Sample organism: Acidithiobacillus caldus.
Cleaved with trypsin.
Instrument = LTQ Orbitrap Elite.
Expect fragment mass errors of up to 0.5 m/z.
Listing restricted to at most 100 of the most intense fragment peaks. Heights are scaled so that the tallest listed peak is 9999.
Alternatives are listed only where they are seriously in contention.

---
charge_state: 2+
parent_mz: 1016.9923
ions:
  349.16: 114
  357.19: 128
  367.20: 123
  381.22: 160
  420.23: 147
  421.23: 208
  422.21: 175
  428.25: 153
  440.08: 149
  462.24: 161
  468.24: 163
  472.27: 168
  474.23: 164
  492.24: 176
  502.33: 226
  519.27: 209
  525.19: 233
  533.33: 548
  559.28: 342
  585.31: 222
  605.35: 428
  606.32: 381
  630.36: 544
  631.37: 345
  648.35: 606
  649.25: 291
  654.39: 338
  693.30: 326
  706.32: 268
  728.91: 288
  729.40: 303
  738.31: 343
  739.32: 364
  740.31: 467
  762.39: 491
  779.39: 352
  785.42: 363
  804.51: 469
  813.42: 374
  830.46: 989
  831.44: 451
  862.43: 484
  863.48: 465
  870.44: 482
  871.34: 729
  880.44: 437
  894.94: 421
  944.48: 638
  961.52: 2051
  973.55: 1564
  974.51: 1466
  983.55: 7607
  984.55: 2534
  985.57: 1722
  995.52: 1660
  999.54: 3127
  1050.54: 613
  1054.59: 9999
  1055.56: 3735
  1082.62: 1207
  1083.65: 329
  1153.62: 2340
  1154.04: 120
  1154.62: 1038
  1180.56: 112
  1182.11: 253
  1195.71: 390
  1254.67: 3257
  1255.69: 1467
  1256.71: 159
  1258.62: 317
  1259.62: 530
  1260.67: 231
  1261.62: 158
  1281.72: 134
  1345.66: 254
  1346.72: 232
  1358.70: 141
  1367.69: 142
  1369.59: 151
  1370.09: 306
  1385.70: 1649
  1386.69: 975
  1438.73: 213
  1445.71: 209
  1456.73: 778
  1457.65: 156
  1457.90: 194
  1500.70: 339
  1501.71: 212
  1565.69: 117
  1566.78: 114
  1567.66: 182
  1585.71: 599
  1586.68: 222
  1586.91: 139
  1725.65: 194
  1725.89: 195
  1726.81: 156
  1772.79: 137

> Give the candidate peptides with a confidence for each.
GYNIEAMTVAPTHDASISR
Conf.: 99%

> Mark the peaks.
533.33: y5, 559.28: b5-H2O, 728.91: y14++, 762.39: b7-NH3, 779.39: b7, 785.42: y7, 862.43: b8-H2O, 880.44: b8, 961.52: b9-H2O, 983.55: y9, 984.55: y9 isotope, 1050.54: b10, 1054.59: y10, 1055.56: y10 isotope, 1153.62: y11, 1254.67: y12, 1255.69: y12 isotope, 1385.70: y13 or b13, 1438.73: y14-H2O, 1456.73: y14, 1457.65: y14 isotope, 1500.70: b14, 1501.71: b14 isotope, 1585.71: y15, 1586.68: y15 isotope

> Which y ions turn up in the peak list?
y5, y7, y9, y10, y11, y12, y14 and y15.

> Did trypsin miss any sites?
No.

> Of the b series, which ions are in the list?
b7, b8, b10 and b14.